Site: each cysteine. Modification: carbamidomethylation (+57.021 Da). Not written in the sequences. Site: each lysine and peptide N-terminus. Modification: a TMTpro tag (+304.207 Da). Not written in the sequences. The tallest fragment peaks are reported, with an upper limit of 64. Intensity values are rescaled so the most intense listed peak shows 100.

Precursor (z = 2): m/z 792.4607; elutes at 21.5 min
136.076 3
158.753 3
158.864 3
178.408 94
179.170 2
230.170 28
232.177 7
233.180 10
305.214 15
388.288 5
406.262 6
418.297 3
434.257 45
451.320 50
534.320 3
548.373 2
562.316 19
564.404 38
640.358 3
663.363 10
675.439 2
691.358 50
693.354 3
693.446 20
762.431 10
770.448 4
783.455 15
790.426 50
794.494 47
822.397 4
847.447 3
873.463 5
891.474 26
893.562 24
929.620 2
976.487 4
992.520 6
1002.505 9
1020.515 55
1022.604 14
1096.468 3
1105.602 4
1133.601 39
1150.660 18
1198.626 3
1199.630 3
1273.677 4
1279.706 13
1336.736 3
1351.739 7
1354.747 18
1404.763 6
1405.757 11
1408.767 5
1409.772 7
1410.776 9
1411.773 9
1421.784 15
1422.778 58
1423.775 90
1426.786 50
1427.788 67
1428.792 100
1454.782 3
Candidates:
1) EQEVTELK (prob. 0.99)
Modified residues: only the fixed ones | Precursor error: +0.3 ppm | Explained intensity: 47% | Bonds covered: 7 of 7 | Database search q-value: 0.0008 | Source protein: Myosin-14 (MYH14, Q7Z406) | Taxon: Homo sapiens
Matched peaks: 451.320 (y1); 564.404 (y2); 693.446 (y3); 794.494 (y4); 893.562 (y5); 1022.604 (y6); 1150.660 (y7); 434.257 (b1); 562.316 (b2); 691.358 (b3); 790.426 (b4); 891.474 (b5); 1020.515 (b6); 1133.601 (b7); 675.439 (y3-H2O); 873.463 (b5-H2O); 1002.505 (b6-H2O); 406.262 (a1); 534.320 (a2); 663.363 (a3); 762.431 (a4); 992.520 (a6); 1105.602 (a7); 783.455 (precursor-H2O^2); 305.214 (tag ion)

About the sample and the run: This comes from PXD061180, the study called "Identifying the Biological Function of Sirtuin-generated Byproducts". Origin (species): Homo sapiens. Conditions of this sample: strain: HCT116; material: cell lysate; extract: soluble fraction after 48-58 °C heat gradient; multiplexed treatments: water control, O-acetyl-ADP-ribose, ADP-ribose, nicotinamide, NAD, AMP (1 mM each). Enzyme: trypsin. The fragmentation method was HCD, and the measurements were made on Orbitrap Fusion Lumos.